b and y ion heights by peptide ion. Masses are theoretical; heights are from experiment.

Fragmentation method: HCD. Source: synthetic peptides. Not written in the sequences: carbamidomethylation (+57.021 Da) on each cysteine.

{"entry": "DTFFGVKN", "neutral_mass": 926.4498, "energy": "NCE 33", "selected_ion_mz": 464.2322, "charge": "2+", "ms2": [
  {"mz": 133.0608, "intensity": 19, "assignment": "y1"},
  {"mz": 217.0819, "intensity": 36, "assignment": "b2"},
  {"mz": 261.1557, "intensity": 100, "assignment": "y2"},
  {"mz": 282.6606, "intensity": 3, "assignment": "y5++"},
  {"mz": 356.1949, "intensity": 2, "assignment": "y6++"},
  {"mz": 360.2242, "intensity": 10, "assignment": "y3"},
  {"mz": 364.1503, "intensity": 6, "assignment": "b3"},
  {"mz": 417.2456, "intensity": 68, "assignment": "y4"},
  {"mz": 564.3140, "intensity": 76, "assignment": "y5"},
  {"mz": 568.2402, "intensity": 2, "assignment": "b5"},
  {"mz": 711.3824, "intensity": 40, "assignment": "y6"}
]}

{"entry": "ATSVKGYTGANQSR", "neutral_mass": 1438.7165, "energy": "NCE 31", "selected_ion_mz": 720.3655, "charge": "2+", "ms2": [
  {"mz": 173.0921, "intensity": 5, "assignment": "b2"},
  {"mz": 260.1241, "intensity": 9, "assignment": "b3"},
  {"mz": 359.1925, "intensity": 7, "assignment": "b4"},
  {"mz": 487.2875, "intensity": 2, "assignment": "b5"},
  {"mz": 504.2525, "intensity": 2, "assignment": "y4"},
  {"mz": 541.2729, "intensity": 35, "assignment": "y10++"},
  {"mz": 544.3090, "intensity": 5, "assignment": "b6"},
  {"mz": 590.8071, "intensity": 9, "assignment": "y11++"},
  {"mz": 632.3110, "intensity": 14, "assignment": "y6"},
  {"mz": 633.3097, "intensity": 2, "assignment": "b13++"},
  {"mz": 634.3231, "intensity": 16, "assignment": "y12++"},
  {"mz": 684.8469, "intensity": 7, "assignment": "y13++"},
  {"mz": 707.3723, "intensity": 5, "assignment": "b7"},
  {"mz": 733.3588, "intensity": 23, "assignment": "y7"},
  {"mz": 808.4199, "intensity": 2, "assignment": "b8"},
  {"mz": 896.4221, "intensity": 16, "assignment": "y8"},
  {"mz": 953.4435, "intensity": 100, "assignment": "y9"},
  {"mz": 1081.5385, "intensity": 35, "assignment": "y10"},
  {"mz": 1180.6069, "intensity": 2, "assignment": "y11"},
  {"mz": 1267.6389, "intensity": 5, "assignment": "y12"}
]}

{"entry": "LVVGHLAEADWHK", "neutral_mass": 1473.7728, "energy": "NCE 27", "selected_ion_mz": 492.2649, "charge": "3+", "ms2": [
  {"mz": 147.1128, "intensity": 4, "assignment": "y1"},
  {"mz": 213.1598, "intensity": 19, "assignment": "b2"},
  {"mz": 284.1717, "intensity": 3, "assignment": "y2"},
  {"mz": 328.6612, "intensity": 1, "assignment": "y5++"},
  {"mz": 470.2510, "intensity": 9, "assignment": "y3"},
  {"mz": 506.3085, "intensity": 3, "assignment": "b5"},
  {"mz": 553.7725, "intensity": 14, "assignment": "y9++"},
  {"mz": 582.2833, "intensity": 18, "assignment": "y10++"},
  {"mz": 585.2780, "intensity": 2, "assignment": "y4"},
  {"mz": 631.8174, "intensity": 100, "assignment": "y11++"},
  {"mz": 656.3151, "intensity": 4, "assignment": "y5"},
  {"mz": 681.3517, "intensity": 27, "assignment": "y12++"},
  {"mz": 785.3577, "intensity": 6, "assignment": "y6"},
  {"mz": 856.3948, "intensity": 14, "assignment": "y7"},
  {"mz": 969.4789, "intensity": 8, "assignment": "y8"}
]}

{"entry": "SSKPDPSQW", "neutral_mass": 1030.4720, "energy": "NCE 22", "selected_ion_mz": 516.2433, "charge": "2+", "ms2": [
  {"mz": 175.0713, "intensity": 8, "assignment": "b2"},
  {"mz": 205.0972, "intensity": 94, "assignment": "y1"},
  {"mz": 303.1663, "intensity": 12, "assignment": "b3"},
  {"mz": 306.6530, "intensity": 2, "assignment": "b6++"},
  {"mz": 333.1557, "intensity": 13, "assignment": "y2"},
  {"mz": 350.1690, "intensity": 4, "assignment": "b7++"},
  {"mz": 414.1983, "intensity": 12, "assignment": "b8++"},
  {"mz": 420.1878, "intensity": 1, "assignment": "y3"},
  {"mz": 515.2460, "intensity": 21, "assignment": "b5"},
  {"mz": 517.2405, "intensity": 14, "assignment": "y4"},
  {"mz": 612.2988, "intensity": 4, "assignment": "b6"},
  {"mz": 699.3308, "intensity": 27, "assignment": "b7"},
  {"mz": 729.3203, "intensity": 27, "assignment": "y6"},
  {"mz": 827.3893, "intensity": 100, "assignment": "b8"},
  {"mz": 857.4152, "intensity": 9, "assignment": "y7"},
  {"mz": 944.4472, "intensity": 1, "assignment": "y8"}
]}

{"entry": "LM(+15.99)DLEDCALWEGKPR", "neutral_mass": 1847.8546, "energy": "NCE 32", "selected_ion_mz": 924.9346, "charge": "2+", "ms2": [
  {"mz": 175.1190, "intensity": 16, "assignment": "y1"},
  {"mz": 261.1267, "intensity": 32, "assignment": "b2"},
  {"mz": 272.1717, "intensity": 86, "assignment": "y2"},
  {"mz": 376.1537, "intensity": 100, "assignment": "b3"},
  {"mz": 457.2881, "intensity": 64, "assignment": "y4"},
  {"mz": 489.2378, "intensity": 18, "assignment": "b4"},
  {"mz": 586.3307, "intensity": 55, "assignment": "y5"},
  {"mz": 772.4100, "intensity": 84, "assignment": "y6"},
  {"mz": 885.4941, "intensity": 43, "assignment": "y7"},
  {"mz": 956.5312, "intensity": 36, "assignment": "y8"},
  {"mz": 964.3751, "intensity": 11, "assignment": "b8"},
  {"mz": 1116.5619, "intensity": 59, "assignment": "y9"},
  {"mz": 1231.5889, "intensity": 77, "assignment": "y10"},
  {"mz": 1360.6315, "intensity": 70, "assignment": "y11"},
  {"mz": 1473.7155, "intensity": 25, "assignment": "y12"},
  {"mz": 1588.7424, "intensity": 52, "assignment": "y13"}
]}

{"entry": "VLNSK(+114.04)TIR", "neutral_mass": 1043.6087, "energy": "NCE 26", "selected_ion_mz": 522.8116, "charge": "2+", "ms2": [
  {"mz": 175.1190, "intensity": 6, "assignment": "y1"},
  {"mz": 213.1598, "intensity": 31, "assignment": "b2"},
  {"mz": 288.2030, "intensity": 3, "assignment": "y2"},
  {"mz": 327.2027, "intensity": 6, "assignment": "b3"},
  {"mz": 359.7140, "intensity": 3, "assignment": "y5++"},
  {"mz": 389.2507, "intensity": 11, "assignment": "y3"},
  {"mz": 416.7354, "intensity": 26, "assignment": "y6++"},
  {"mz": 473.2774, "intensity": 27, "assignment": "y7++"},
  {"mz": 631.3886, "intensity": 9, "assignment": "y4"},
  {"mz": 656.3726, "intensity": 2, "assignment": "b5"},
  {"mz": 718.4206, "intensity": 26, "assignment": "y5"},
  {"mz": 757.4203, "intensity": 1, "assignment": "b6"},
  {"mz": 832.4636, "intensity": 100, "assignment": "y6"},
  {"mz": 870.5043, "intensity": 2, "assignment": "b7"},
  {"mz": 945.5476, "intensity": 11, "assignment": "y7"}
]}

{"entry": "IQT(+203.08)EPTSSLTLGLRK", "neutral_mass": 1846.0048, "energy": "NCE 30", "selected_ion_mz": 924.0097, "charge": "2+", "ms2": [
  {"mz": 242.1499, "intensity": 55, "assignment": "b2"},
  {"mz": 473.3195, "intensity": 12, "assignment": "y4"},
  {"mz": 586.8535, "intensity": 31, "assignment": "y11++"},
  {"mz": 651.3748, "intensity": 6, "assignment": "y12++"},
  {"mz": 687.4512, "intensity": 6, "assignment": "y6"},
  {"mz": 974.5993, "intensity": 6, "assignment": "y9"},
  {"mz": 1172.6997, "intensity": 100, "assignment": "y11"},
  {"mz": 1301.7423, "intensity": 13, "assignment": "y12"}
]}

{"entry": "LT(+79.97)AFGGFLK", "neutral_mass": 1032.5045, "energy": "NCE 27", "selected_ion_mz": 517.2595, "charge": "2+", "ms2": [
  {"mz": 147.1128, "intensity": 26, "assignment": "y1"},
  {"mz": 260.1969, "intensity": 11, "assignment": "y2"},
  {"mz": 295.1053, "intensity": 17, "assignment": "b2"},
  {"mz": 334.6920, "intensity": 5, "assignment": "y6++"},
  {"mz": 370.2105, "intensity": 3, "assignment": "y7++"},
  {"mz": 407.2653, "intensity": 4, "assignment": "y3"},
  {"mz": 464.2867, "intensity": 10, "assignment": "y4"},
  {"mz": 521.3082, "intensity": 54, "assignment": "y5"},
  {"mz": 668.3766, "intensity": 78, "assignment": "y6"},
  {"mz": 739.4138, "intensity": 100, "assignment": "y7"},
  {"mz": 920.4277, "intensity": 21, "assignment": "y8"}
]}

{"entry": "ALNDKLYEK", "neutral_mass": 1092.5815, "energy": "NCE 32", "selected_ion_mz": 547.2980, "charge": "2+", "ms2": [
  {"mz": 147.1128, "intensity": 32, "assignment": "y1"},
  {"mz": 185.1284, "intensity": 37, "assignment": "b2"},
  {"mz": 276.1554, "intensity": 14, "assignment": "y2"},
  {"mz": 299.1714, "intensity": 4, "assignment": "b3"},
  {"mz": 340.7025, "intensity": 1, "assignment": "y5++"},
  {"mz": 398.2160, "intensity": 3, "assignment": "y6++"},
  {"mz": 414.1983, "intensity": 7, "assignment": "b4"},
  {"mz": 439.2187, "intensity": 25, "assignment": "y3"},
  {"mz": 455.2375, "intensity": 44, "assignment": "y7++"},
  {"mz": 511.7795, "intensity": 40, "assignment": "y8++"},
  {"mz": 542.2933, "intensity": 5, "assignment": "b5"},
  {"mz": 552.3028, "intensity": 25, "assignment": "y4"},
  {"mz": 655.3774, "intensity": 13, "assignment": "b6"},
  {"mz": 680.3978, "intensity": 24, "assignment": "y5"},
  {"mz": 795.4247, "intensity": 29, "assignment": "y6"},
  {"mz": 818.4407, "intensity": 8, "assignment": "b7"},
  {"mz": 909.4677, "intensity": 100, "assignment": "y7"},
  {"mz": 947.4833, "intensity": 9, "assignment": "b8"},
  {"mz": 1022.5517, "intensity": 3, "assignment": "y8"}
]}

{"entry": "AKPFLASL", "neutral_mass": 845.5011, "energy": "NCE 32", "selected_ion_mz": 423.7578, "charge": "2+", "ms2": [
  {"mz": 132.1019, "intensity": 91, "assignment": "y1"},
  {"mz": 200.1394, "intensity": 31, "assignment": "b2"},
  {"mz": 219.1339, "intensity": 94, "assignment": "y2"},
  {"mz": 290.1711, "intensity": 4, "assignment": "y3"},
  {"mz": 297.1921, "intensity": 2, "assignment": "b3"},
  {"mz": 358.2105, "intensity": 100, "assignment": "b7++"},
  {"mz": 444.2605, "intensity": 7, "assignment": "b4"},
  {"mz": 557.3446, "intensity": 17, "assignment": "b5"},
  {"mz": 628.3817, "intensity": 9, "assignment": "b6"},
  {"mz": 647.3763, "intensity": 8, "assignment": "y6"},
  {"mz": 715.4138, "intensity": 6, "assignment": "b7"},
  {"mz": 775.4713, "intensity": 3, "assignment": "y7"}
]}